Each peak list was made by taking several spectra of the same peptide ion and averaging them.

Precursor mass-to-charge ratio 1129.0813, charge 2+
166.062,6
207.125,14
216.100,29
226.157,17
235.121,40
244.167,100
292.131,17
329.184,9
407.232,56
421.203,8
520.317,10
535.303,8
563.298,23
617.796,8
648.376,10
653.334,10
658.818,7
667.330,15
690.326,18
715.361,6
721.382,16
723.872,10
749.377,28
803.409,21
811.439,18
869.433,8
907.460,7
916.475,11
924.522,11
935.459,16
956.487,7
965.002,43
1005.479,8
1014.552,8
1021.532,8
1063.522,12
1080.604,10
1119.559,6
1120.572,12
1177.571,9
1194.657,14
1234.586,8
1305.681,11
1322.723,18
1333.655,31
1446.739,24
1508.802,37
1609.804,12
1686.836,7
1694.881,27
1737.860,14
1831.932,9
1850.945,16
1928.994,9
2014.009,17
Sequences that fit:
1. TNLPHWWQNGVIYQIYPK	near certain, 99%
Theoretical neutral mass: 2256.1480 Da; Share of listed intensity explained: 88%; Bond coverage: 15 of 17; Order not fixed by the main ion series: T1-N2, P17-K18
Identified fragments: 244.167 [y2] | 407.232 [y3] | 965.002 [y15^2+] | 235.121 [internal PH] | 1508.802 [y12] | 1333.655 [b11] | 216.100 [b2] | 749.377 [b6] | 1694.881 [y13] | 1446.739 [b12] | 563.298 [b5] | 811.439 [y6] | 1322.723 [y11] | 226.157 [y2-H2O] | 292.131 [internal YQ] | 2014.009 [b16] | 1850.945 [b15] | 935.459 [b7] | 721.382 [a6] | 667.330 [b11^2+] | 1194.657 [y10] | 207.125 [internal PH-CO] | 1737.860 [b14] | 1120.572 [p-NH3^2+] | 1063.522 [b8] | 1609.804 [b13] | 916.475 [y14^2+] | 924.522 [y7] | 723.872 [b12^2+] | 520.317 [y4] | 648.376 [y5] | 1831.932 [y14] | 329.184 [b3] | 1177.571 [b9] | 1928.994 [y15] | 617.796 [b10^2+] | 421.203 [internal PHW] | 1234.586 [b10] | 869.433 [b14^2+] | 535.303 [a5] | 907.460 [a7] | 956.487 [y15-NH3^2+] | 658.818 [b11-NH3^2+] | 715.361 [b12-NH3^2+]

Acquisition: The specimen is from Escherichia coli. Fragmentation: HCD.